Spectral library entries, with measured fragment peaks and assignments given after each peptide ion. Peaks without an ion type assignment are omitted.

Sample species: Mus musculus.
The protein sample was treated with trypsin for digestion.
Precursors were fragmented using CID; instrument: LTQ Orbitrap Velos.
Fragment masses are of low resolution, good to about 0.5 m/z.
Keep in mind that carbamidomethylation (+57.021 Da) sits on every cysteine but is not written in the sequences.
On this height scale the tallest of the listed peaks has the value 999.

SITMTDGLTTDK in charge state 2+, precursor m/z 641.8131
m/z 201.07 I 39 b2+; m/z 262.15 I 17 y2+; m/z 284.26 I 24 b3-H2O+; m/z 302.18 I 63 b3+; m/z 363.25 I 70 y3+; m/z 415.27 I 55 b4-H2O+;
m/z 464.24 I 118 y4+; m/z 465.20 I 21 y4+ isotope; m/z 516.13 I 47 b5-H2O+; m/z 517.19 I 20 b5-H2O+ isotope; m/z 532.88 I 133 y10-H2O++; m/z 534.18 I 42 b5+;
m/z 541.79 I 400 y10++; m/z 598.30 I 24 y11++; m/z 632.94 I 999 prec-H2O++; m/z 649.25 I 19 b6+; m/z 749.35 I 135 y7+; m/z 750.44 I 44 y7+ isotope;
m/z 801.49 I 38 b8-H2O+; m/z 802.40 I 15 b8-H2O+ isotope; m/z 819.44 I 44 b8+; m/z 850.39 I 220 y8+; m/z 851.43 I 94 y8+ isotope; m/z 902.44 I 33 b9-H2O+;
m/z 920.40 I 56 b9+; m/z 981.44 I 135 y9+; m/z 982.37 I 63 y9+ isotope; m/z 1003.45 I 25 b10-H2O+; m/z 1064.38 I 23 y10-H2O+; m/z 1082.43 I 475 y10+;
m/z 1083.43 I 214 y10+ isotope
Est. probability: 99%

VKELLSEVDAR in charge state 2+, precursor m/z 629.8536
m/z 228.18 I 129 b2+; m/z 246.13 I 390 y2+; m/z 357.26 I 152 b3+; m/z 460.26 I 88 y4+; m/z 470.36 I 98 b4+; m/z 565.41 I 73 b5-H2O+;
m/z 580.37 I 339 y10++; m/z 583.31 I 316 b5+; m/z 589.20 I 201 y5+; m/z 590.22 I 69 y5+ isotope; m/z 620.63 I 774 prec-H2O++; m/z 670.45 I 112 b6+;
m/z 676.31 I 601 y6+; m/z 677.34 I 177 y6+ isotope; m/z 789.39 I 476 y7+; m/z 790.33 I 153 y7+ isotope; m/z 799.54 I 97 b7+; m/z 880.57 I 63 b8-H2O+;
m/z 898.49 I 85 b8+; m/z 902.44 I 275 y8+; m/z 903.43 I 136 y8+ isotope; m/z 1013.47 I 999 b9+; m/z 1014.55 I 469 b9+ isotope; m/z 1031.42 I 710 y9+;
m/z 1032.46 I 368 y9+ isotope
Est. probability: 99%